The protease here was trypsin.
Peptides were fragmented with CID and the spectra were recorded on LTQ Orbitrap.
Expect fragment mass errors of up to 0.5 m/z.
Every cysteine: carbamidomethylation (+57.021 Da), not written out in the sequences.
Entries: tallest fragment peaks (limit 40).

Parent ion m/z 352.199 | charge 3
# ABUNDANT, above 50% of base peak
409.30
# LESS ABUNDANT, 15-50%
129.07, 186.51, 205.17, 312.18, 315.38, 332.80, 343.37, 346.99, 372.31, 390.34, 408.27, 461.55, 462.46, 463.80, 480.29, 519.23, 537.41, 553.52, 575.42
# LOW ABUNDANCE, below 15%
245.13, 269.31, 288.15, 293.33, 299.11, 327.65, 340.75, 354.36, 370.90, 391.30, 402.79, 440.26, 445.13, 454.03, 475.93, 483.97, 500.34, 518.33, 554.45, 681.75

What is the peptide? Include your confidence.
KADFIAPHR - high, 99%

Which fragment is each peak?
{"205.17": "y3++", "288.15": "b5++", "312.18": "y2", "370.90": "y6++", "372.31": "b7++", "409.30": "y3", "462.46": "b4", "463.80": "y8++", "480.29": "y4", "575.42": "b5"}

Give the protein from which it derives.
Glucose-6-phosphate isomerase (pgi, B5ZNS9, Rhizobium leguminosarum), residues 445 to 453.